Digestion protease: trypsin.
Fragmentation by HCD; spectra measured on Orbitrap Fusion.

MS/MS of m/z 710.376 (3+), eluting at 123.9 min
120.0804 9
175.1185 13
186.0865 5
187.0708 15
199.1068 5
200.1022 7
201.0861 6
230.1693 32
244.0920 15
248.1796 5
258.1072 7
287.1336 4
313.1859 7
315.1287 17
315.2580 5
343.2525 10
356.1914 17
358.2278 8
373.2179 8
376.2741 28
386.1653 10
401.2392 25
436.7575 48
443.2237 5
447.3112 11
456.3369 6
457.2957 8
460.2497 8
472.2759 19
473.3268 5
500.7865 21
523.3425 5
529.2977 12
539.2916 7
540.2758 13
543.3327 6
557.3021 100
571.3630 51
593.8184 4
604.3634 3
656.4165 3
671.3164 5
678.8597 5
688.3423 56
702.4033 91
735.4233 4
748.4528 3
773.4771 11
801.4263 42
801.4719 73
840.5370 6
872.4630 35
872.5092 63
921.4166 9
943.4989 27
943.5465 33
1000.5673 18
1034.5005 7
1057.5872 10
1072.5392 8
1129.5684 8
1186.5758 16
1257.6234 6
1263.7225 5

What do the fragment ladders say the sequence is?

The 3+ precursor ion, m/z 710.376, has neutral mass 2128.106 Da.

Reading from the C-terminal end, the y series starts at water plus a proton (19.018):
y1 175.1185: +156.1007 = R
y3 373.2179: +198.0994 = a gap consistent with P + T
y4 460.2497: +87.0318 = S
y5 557.3021: +97.0524 = P
y6 688.3423: +131.0402 = M
y7 801.4263: +113.0840 = L/I
y8 872.4630: +71.0367 = A
y9 943.4989: +71.0359 = A
y10 1072.5392: +129.0403 = E
y11 1129.5684: +57.0292 = G
y12 1186.5758: +57.0074 = G
y13 1257.6234: +71.0476 = A
MH+ exceeds the last y ion by 871.49, corresponding to a gap, not read here

b ladder, read from the N-terminal end, beginning with a proton (1.007):
b1 343.2525: +342.2452 = L/I with the terminal +229.16
b2 456.3369: +113.0844 = L/I
b3 571.3630: +115.0261 = D
b4 702.4033: +131.0403 = M
b5 801.4719: +99.0686 = V
b6 872.5092: +71.0373 = A
b7 943.5465: +71.0373 = A
b8 1000.5673: +57.0208 = G
b9 1057.5872: +57.0199 = G

These singly charged ions give only part of the sequence: (tmt)-LLDMVAAGGEAALMPS<gap 198.0994>R. L = Leu or Ile.

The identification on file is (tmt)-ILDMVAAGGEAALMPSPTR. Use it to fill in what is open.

198.0994: PT, 198.100 by calculation
The peptide's calculated mass is 2128.122 Da.

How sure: probable
Matched peaks: 175.12 = y1; 373.22 = y3; 460.25 = y4; 557.30 = y5; 688.34 = y6; 801.43 = y7; 872.46 = y8; 943.50 = y9; 1072.54 = y10; 1129.57 = y11; 1186.58 = y12; 1257.62 = y13; 343.25 = b1; 456.34 = b2; 571.36 = b3; 702.40 = b4; 801.47 = b5; 872.51 = b6; 943.55 = b7; 1000.57 = b8; 1057.59 = b9; 356.19 = y3-NH3; 443.22 = y4-NH3; 539.29 = y5-H2O; 540.28 = y5-NH3; 671.32 = y6-NH3; 315.26 = a1; 773.48 = a5; 186.09 = internal AGG; 187.07 = internal GE; 199.11 = internal PT; 200.10 = internal AAG; 201.09 = internal EA; 244.09 = internal GGE; 258.11 = internal GEA; 315.13 = internal AGGE; 230.17 = tag ion